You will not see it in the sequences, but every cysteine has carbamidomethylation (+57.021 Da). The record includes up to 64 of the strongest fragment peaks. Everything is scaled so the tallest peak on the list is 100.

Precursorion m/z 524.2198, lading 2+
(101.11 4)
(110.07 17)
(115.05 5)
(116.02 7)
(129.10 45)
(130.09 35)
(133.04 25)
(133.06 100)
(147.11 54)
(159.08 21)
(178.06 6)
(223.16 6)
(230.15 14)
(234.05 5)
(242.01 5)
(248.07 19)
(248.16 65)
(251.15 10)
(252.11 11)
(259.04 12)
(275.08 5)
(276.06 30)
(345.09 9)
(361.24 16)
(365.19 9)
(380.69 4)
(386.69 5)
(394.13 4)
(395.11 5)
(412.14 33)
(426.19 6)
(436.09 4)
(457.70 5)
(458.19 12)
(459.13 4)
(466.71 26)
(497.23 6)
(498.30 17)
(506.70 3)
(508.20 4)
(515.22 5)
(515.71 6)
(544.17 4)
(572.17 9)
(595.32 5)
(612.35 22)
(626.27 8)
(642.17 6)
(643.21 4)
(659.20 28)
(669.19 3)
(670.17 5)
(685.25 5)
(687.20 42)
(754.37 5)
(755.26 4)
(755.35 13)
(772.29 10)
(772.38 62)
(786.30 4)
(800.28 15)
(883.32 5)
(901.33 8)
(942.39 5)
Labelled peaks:
- y1, 147.11
- y2, 248.16
- y3, 361.24
- y4, 498.30
- y5, 612.35
- y6, 772.38
- y6++, 386.69
- y7++, 466.71
- b2, 276.06
- b3, 436.09
- b5, 687.20
- b6, 800.28
- b7, 901.33
- y1-H2O, 129.10
- y1-NH3, 130.09
- y2-H2O, 230.15
- y5-NH3, 595.32
- y6-H2O, 754.37
- y6-NH3, 755.35
- y7-H2O++, 457.70
- y7-NH3++, 458.19
- b5-H2O, 669.19
- b5-NH3, 670.17
- b7-H2O, 883.32
- a2, 248.07
- a5, 659.20
- a6, 772.29
- precursor-H2O++, 515.22
- precursor-NH3++, 515.71
- HI-CO internal, 223.16
- HI internal, 251.15
- NH internal, 252.11
- CN internal, 275.08
- NHI internal, 365.19
- CNH internal, 412.14
- CCNH internal, 572.17
- Imm-K, 101.11
- Imm-H, 110.07
- Imm-C(cam), 133.04
Assignment: DCCNHITK (99%)
Modified residues: only the fixed ones
Chemical formula: C40H66N14O15S2
Calculated monoisotopic mass: 1046.4274 Da
Precursor mass error: -2.2 ppm
Share of listed intensity explained: 74%
Bond coverage: 7 of 7
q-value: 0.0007
Protein: Complement C3 (C3, P01027)
Protein's organism: Mus musculus
Neutral mass: 1046.425 Da
Specificity: one end was not made by the enzyme

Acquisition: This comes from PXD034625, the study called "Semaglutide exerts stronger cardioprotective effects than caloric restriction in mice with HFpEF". The sample was sourced from Mus musculus. The sample: material: blood plasma. The digest was prepared with trypsin. The data were collected using HCD fragmentation.